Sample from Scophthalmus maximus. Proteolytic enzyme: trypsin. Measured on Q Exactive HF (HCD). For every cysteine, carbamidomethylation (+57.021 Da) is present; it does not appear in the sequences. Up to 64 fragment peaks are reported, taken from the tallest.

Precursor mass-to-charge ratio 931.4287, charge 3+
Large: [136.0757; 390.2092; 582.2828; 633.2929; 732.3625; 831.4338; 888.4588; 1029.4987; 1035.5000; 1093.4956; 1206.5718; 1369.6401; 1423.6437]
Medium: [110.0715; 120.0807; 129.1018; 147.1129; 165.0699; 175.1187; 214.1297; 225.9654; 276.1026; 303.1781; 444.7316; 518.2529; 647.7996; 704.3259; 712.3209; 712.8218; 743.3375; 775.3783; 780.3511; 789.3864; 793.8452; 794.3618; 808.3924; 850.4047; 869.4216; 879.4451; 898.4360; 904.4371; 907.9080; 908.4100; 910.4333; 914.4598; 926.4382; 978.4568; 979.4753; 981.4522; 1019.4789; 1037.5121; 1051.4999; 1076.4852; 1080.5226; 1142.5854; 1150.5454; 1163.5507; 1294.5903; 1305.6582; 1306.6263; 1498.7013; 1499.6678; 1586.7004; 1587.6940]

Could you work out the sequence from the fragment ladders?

Given a precursor m/z of 931.4287 and a charge of 3+, the neutral mass equals 2791.264 Da.

y ladder (C-terminus first), start = water + proton (19.018):
y1 175.1187: +156.1009 = R
y2 303.1781: +128.0594 = Q
y3 390.2092: +87.0311 = S
y5 633.2929: +243.0837 = a gap that could be D + Q, or E + N, or G + W
y6 732.3625: +99.0696 = V
y7 831.4338: +99.0713 = V
y8 978.4568: +147.0230 = M(+15.99)
y9 1093.4956: +115.0388 = D
y10 1206.5718: +113.0762 = L/I
y11 1369.6401: +163.0683 = Y
y12 1498.7013: +129.0612 = E
From the last y ion to the whole peptide (MH+): 1293.57 = unidentified residues

The b-ion series, read from the N-terminus, with a start of 1.007 (one proton):
b2 214.1297: +213.1224 = a gap that could be G + R, or N + V
b? 775.3783: +561.2486 = unidentified residues
b? 888.4588: +113.0805 = L/I
b? 1035.5000: +147.0412 = M(+15.99)
b? 1163.5507: +128.0507 = Q
b? 1294.5903: +131.0396 = M
b? 1423.6437: +129.0534 = E
b? 1586.7004: +163.0567 = Y

These steps get as far as <213.1224><561.2486>LM[Oxidation]QMEYLDM[Oxidation]VV<243.0837>SQR, leaving the gaps open. Read L as L or I.

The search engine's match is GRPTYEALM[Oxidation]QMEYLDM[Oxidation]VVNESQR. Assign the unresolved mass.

GR weighs 213.123, for the gap of 213.1224.
PTYEA weighs 561.243, for the gap of 561.2486.
NE weighs 243.086, for the gap of 243.0837.
The whole peptide comes to 2791.262 Da, against 2791.264 measured.

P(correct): 99%
Interpreted peaks: 136.0757 Y immonium, 175.1187 y(1)+, 214.1297 b(2)+, 276.1026 int M[Oxidation]Q, 303.1781 y(2)+, 390.2092 y(3)+, 444.7316 b(8)++, 518.2529 b(9)++, 582.2828 b(10)++, 633.2929 y(5)+, 647.7996 b(11)++, 712.3209 b(12)++, 712.8218 b(12)++ isotope, 732.3625 y(6)+, 775.3783 b(7)+, 793.8452 b(13)++, 831.4338 y(7)+, 850.4047 b(14)++, 888.4588 b(8)+, 907.9080 b(15)++, 908.4100 b(15)++ isotope, 978.4568 y(8)+, 1029.4987 y(9)-CH4SO+, 1035.5000 b(9)+, 1093.4956 y(9)+, 1142.5854 y(10)-CH4SO+, 1163.5507 b(10)+, 1206.5718 y(10)+, 1294.5903 b(11)+, 1369.6401 y(11)+, 1423.6437 b(12)+, 1498.7013 y(12)+, 1586.7004 b(13)+, 1587.6940 b(13)+ isotope